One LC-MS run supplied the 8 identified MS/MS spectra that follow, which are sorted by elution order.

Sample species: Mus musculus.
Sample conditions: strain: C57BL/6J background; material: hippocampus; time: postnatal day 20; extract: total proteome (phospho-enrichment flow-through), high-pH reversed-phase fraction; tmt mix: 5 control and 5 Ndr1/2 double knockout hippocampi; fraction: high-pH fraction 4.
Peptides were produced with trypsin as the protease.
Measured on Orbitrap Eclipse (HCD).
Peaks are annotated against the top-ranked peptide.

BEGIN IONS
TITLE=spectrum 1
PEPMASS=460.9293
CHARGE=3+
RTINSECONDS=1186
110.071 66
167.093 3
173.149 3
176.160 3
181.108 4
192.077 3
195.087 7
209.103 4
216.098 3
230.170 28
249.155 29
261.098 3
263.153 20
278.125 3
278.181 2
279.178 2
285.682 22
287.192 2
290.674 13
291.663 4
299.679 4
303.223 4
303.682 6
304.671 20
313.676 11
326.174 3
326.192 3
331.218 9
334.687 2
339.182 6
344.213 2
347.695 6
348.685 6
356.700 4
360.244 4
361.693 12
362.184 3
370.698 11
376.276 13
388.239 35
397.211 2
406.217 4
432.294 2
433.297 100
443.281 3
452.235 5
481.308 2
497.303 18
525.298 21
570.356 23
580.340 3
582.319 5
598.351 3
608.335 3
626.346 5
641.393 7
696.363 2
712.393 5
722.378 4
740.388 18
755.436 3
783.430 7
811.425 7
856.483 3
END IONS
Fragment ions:
ion	m/z
imm H	110.071
int(GH-CO)	167.093
int(AH-CO)	181.108
int(GH)	195.087
int(AH)	209.103
int(TN)	216.098
intact tag	230.170
b3++	263.153
y3++	285.682
a1	303.223
b4-H2O++	304.671
b4++	313.676
b1	331.218
a2	360.244
b5-H2O++	361.693
b5-NH3++	362.184
b5++	370.698
y1	376.276
b2	388.239
b6-H2O++	397.211
b6++	406.217
y2	433.297
a3	497.303
b3	525.298
y3	570.356
a4	598.351
b4-H2O	608.335
b4	626.346
y4	641.393
a5	712.393
b5-H2O	722.378
b5	740.388
y5	755.436
a6	783.430
b6	811.425
y6	856.483
Peptide call: [+229.1629]-TGHTNAHGK[+229.1629] (99%)
Modified residues: a TMT 6/10/11-plex tag on the N-terminus and a TMT 6/10/11-plex tag on K9 | Calculated monoisotopic mass: 1379.7675 Da | Explained intensity: 79%

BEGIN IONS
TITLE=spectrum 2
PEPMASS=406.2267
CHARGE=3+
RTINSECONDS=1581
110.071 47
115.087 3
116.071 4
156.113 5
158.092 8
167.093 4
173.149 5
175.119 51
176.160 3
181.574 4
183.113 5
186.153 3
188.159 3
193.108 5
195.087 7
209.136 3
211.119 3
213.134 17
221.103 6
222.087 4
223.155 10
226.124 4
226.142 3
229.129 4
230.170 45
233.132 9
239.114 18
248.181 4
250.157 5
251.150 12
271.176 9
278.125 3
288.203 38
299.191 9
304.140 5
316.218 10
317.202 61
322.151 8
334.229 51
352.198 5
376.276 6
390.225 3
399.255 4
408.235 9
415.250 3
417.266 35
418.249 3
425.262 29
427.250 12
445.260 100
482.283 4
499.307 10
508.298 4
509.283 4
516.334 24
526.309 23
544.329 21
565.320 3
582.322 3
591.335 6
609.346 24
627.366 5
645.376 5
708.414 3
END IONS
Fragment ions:
ion	m/z
imm H	110.071
y1-NH3	158.092
y1	175.119
int(TH-CO)	211.119
y3++	213.134
int(TH-H2O)	221.103
int(HL-CO)	223.155
intact tag	230.170
int(TH)	239.114
int(HL)	251.150
y2-NH3	271.176
y2	288.203
b1	317.202
int(THL)	352.198
y3-NH3	408.235
a2	417.266
y3	425.262
b2-H2O	427.250
b2	445.260
y4-H2O	508.298
y4-NH3	509.283
a3	516.334
y4	526.309
b3	544.329
y5-CH4SO	609.346
b4-CH4SO	627.366
y6-CH4SO	708.414
Peptide call: [+229.1629]-SQVM[+15.9949]THLR (99%)
Modified residues: a TMT 6/10/11-plex tag on the N-terminus and oxidation on M4 | Calculated monoisotopic mass: 1215.6597 Da | Explained intensity: 73%

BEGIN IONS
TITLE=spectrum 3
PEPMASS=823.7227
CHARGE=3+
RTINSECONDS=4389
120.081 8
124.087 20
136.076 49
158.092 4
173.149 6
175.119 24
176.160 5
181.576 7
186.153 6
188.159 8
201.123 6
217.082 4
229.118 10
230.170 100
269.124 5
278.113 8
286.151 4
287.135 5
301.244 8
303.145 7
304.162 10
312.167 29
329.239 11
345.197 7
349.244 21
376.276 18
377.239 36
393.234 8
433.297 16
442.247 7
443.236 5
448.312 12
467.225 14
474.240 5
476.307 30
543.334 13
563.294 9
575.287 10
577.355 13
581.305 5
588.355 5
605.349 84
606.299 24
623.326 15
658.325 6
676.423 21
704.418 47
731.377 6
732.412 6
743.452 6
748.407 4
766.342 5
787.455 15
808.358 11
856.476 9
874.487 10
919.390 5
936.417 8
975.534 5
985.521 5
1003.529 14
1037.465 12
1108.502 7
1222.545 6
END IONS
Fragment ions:
ion	m/z
imm F	120.081
imm Y	136.076
y1-NH3	158.092
y1	175.119
int(VE-CO)	201.123
int(SE)	217.082
int(VE)	229.118
intact tag	230.170
int(YN)	278.113
y2-H2O	286.151
y2-NH3	287.135
y2	304.162
y4++	312.167
a1	349.244
b1	377.239
y3-H2O	442.247
y3-NH3	443.236
a2	448.312
b2	476.307
a3	577.355
b3	605.349
y4-NH3	606.299
y4	623.326
a4	676.423
b4	704.418
y12++	766.342
b5-CH4SO	787.455
y6-NH3	808.358
b6-CH4SO	874.487
y7-NH3	936.417
b7-CH4SO	1003.529
y8-NH3	1037.465
y9-NH3	1108.502
y10-NH3	1222.545
Peptide call: [+229.1629]-FVEVM[+15.9949]SEYNATQSDYRER (90%)
Modified residues: a TMT 6/10/11-plex tag on the N-terminus and oxidation on M5 | Calculated monoisotopic mass: 2468.1481 Da | Explained intensity: 73%

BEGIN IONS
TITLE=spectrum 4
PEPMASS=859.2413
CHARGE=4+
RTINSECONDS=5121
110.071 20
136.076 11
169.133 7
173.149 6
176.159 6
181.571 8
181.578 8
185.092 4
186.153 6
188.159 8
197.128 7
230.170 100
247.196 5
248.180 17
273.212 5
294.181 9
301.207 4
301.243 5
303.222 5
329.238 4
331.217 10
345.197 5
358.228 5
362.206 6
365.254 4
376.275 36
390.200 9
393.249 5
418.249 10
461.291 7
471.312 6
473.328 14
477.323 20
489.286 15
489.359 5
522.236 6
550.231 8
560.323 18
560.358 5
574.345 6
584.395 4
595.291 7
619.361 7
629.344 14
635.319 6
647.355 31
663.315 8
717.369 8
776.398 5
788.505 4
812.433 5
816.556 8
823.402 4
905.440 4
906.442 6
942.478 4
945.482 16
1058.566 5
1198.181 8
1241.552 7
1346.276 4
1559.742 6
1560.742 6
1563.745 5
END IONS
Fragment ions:
ion	m/z
intact tag	230.170
int(PPV)	294.181
a1	303.222
b1	331.217
y1	376.275
int(PPVV)	393.249
b2	418.249
a3	461.291
b3	489.286
b4	560.323
a5	619.361
b5-H2O	629.344
b5	647.355
y17++	1198.181
Peptide call: [+229.1629]-TSAASPPVVPSAEQPRPIVEEELSK[+229.1629]K[+229.1629] (90%)
Modified residues: a TMT 6/10/11-plex tag on the N-terminus, a TMT 6/10/11-plex tag on K25 and a TMT 6/10/11-plex tag on K26 | Calculated monoisotopic mass: 3432.9437 Da | Explained intensity: 44%
Likely interfering peptide: [+229.1629]-C[+57.0215]C[+57.0215]LLEGYDTK[+229.1629]/2 at m/z 858.94, with y2 477.323, b2 550.231, b3 663.315, b4 776.398, y5 812.433, b5 905.440

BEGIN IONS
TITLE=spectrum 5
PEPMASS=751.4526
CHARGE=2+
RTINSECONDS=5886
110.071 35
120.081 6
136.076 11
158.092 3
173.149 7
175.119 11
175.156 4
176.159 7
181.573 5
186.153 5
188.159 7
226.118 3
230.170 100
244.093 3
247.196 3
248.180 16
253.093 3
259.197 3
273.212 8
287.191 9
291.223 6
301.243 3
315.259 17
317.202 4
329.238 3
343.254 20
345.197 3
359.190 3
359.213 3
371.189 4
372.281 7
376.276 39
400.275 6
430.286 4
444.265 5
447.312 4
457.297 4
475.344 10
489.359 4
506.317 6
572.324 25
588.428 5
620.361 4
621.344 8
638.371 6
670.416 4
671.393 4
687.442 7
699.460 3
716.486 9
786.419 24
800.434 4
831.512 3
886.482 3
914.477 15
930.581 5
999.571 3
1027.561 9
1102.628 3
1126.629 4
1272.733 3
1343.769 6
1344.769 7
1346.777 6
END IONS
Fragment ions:
ion	m/z
intact tag	230.170
a1	259.197
b1	287.191
a2	372.281
y1	376.276
b2	400.275
b3	457.297
y2	475.344
b4	572.324
y3	588.428
b5	671.393
y4-NH3	699.460
y4	716.486
b6	786.419
y5	831.512
a7	886.482
b7	914.477
y6	930.581
a8	999.571
b8	1027.561
y8	1102.628
b9	1126.629
Peptide call: [+229.1629]-GLGDVDQLVK[+229.1629] (99%)
Modified residues: a TMT 6/10/11-plex tag on the N-terminus and a TMT 6/10/11-plex tag on K10 | Calculated monoisotopic mass: 1500.8917 Da | Explained intensity: 51%

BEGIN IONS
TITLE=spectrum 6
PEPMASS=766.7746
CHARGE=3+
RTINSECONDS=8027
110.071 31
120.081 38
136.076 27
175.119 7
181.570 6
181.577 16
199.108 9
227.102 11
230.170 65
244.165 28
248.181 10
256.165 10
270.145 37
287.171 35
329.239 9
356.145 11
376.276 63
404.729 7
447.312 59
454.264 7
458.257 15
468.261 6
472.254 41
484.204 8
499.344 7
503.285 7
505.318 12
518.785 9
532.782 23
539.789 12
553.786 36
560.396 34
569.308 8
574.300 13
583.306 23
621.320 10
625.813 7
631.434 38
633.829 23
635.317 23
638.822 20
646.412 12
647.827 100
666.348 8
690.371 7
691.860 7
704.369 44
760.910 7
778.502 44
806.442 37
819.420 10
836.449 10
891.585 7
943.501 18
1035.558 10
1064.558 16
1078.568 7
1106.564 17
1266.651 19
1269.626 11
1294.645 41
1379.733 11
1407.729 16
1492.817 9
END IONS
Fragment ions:
ion	m/z
imm F	120.081
imm Y	136.076
intact tag	230.170
int(ALA)	256.165
y1	376.276
y2	447.312
b6++	468.261
int(ELIF)	503.285
b7++	532.782
y3	560.396
b8-H2O++	574.300
b8++	583.306
y4	631.434
b9-H2O++	638.822
b9++	647.827
b10++	704.369
b11++	760.910
y5	778.502
b5-NH3	819.420
b5	836.449
y6	891.585
b7	1064.558
a9	1266.651
b9	1294.645
a10	1379.733
b10	1407.729
Peptide call: [+229.1629]-ARESYVETELIFALAK[+229.1629] (99%)
Modified residues: a TMT 6/10/11-plex tag on the N-terminus and a TMT 6/10/11-plex tag on K16 | Calculated monoisotopic mass: 2297.3037 Da | Explained intensity: 56%

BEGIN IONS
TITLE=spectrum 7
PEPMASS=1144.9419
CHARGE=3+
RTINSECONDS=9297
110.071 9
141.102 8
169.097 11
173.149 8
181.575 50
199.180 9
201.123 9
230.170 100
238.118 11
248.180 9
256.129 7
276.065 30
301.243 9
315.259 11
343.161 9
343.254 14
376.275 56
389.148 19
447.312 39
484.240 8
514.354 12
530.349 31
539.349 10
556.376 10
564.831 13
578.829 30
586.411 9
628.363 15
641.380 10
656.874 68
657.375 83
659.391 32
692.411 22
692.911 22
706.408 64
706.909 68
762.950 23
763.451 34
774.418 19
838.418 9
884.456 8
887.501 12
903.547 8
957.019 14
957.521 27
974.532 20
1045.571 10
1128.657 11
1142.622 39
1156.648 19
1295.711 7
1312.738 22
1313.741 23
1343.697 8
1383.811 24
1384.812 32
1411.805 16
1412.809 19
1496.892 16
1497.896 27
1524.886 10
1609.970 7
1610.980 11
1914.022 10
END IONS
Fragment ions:
ion	m/z
intact tag	230.170
int(PAS-H2O)	238.118
int(PAS)	256.129
a1	315.259
b1	343.254
y1	376.275
int(IC[+57.0215]D)	389.148
y2	447.312
int(PASLD)	484.240
y3-CH4SO	530.349
b3-NH3	539.349
b3	556.376
b9++	578.829
b10++	628.363
b11++	656.874
b11++ iso1	657.375
y4-CH4SO	659.391
b12++	706.408
b12++ iso1	706.909
b13++	762.950
b13++ iso1	763.451
y5-CH4SO	774.418
y5	838.418
y6-CH4SO	887.501
b16++	957.019
b16++ iso1	957.521
y7-CH4SO	974.532
y8-CH4SO	1045.571
a9	1128.657
y9-CH4SO	1142.622
b9	1156.648
b11-NH3	1295.711
b11	1312.738
b11 iso1	1313.741
y11-CH4SO	1343.697
a12	1383.811
a12 iso1	1384.812
b12	1411.805
b12 iso1	1412.809
a13	1496.892
a13 iso1	1497.896
b13	1524.886
Peptide call: [+229.1629]-LGRPSLSSEVGVIIC[+57.0215]DISNPASLDEM[+15.9949]AK[+229.1629] (90%)
Modified residues: a TMT 6/10/11-plex tag on the N-terminus, carbamidomethylation on C15, oxidation on M26 and a TMT 6/10/11-plex tag on K28 | Calculated monoisotopic mass: 3431.8046 Da | Explained intensity: 79%

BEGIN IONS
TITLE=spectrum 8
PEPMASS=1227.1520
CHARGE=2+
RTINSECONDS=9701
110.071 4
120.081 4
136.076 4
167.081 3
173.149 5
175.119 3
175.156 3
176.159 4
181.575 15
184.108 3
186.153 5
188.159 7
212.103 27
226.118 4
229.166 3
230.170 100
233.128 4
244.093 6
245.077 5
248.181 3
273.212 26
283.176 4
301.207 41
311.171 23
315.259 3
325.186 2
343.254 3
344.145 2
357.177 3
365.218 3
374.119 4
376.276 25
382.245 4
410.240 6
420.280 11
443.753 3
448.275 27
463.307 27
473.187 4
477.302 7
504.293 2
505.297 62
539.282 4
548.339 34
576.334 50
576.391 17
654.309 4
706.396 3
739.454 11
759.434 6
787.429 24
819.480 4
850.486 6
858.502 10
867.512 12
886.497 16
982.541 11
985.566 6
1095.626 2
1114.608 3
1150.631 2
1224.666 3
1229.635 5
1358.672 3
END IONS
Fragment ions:
ion	m/z
imm F	120.081
imm Y	136.076
int(PN-CO)	184.108
int(PN)	212.103
int(GAP)	226.118
intact tag	230.170
int(DQ)	244.093
int(ED)	245.077
a1	273.212
b1	301.207
int(PNV)	311.171
int(VED)	344.145
int(IDQ)	357.177
int(EDE)	374.119
y1	376.276
int(PNVV)	410.240
a2	420.280
b2	448.275
y2	463.307
int(VEDE)	473.187
a3	477.302
b3	505.297
int(PNVVE)	539.282
a4	548.339
b4	576.334
y3	576.391
int(PNVVED)	654.309
y4	739.454
a6	759.434
b6	787.429
y5-NH3	850.486
a7	858.502
y5	867.512
b7	886.497
y6	982.541
b8	985.566
y7	1095.626
b9	1114.608
y8	1224.666
b10	1229.635
b11	1358.672
Peptide call: [+229.1629]-AFGAPNVVEDEIDQYLSK[+229.1629] (99%)
Modified residues: a TMT 6/10/11-plex tag on the N-terminus and a TMT 6/10/11-plex tag on K18 | Calculated monoisotopic mass: 2452.2892 Da | Explained intensity: 88%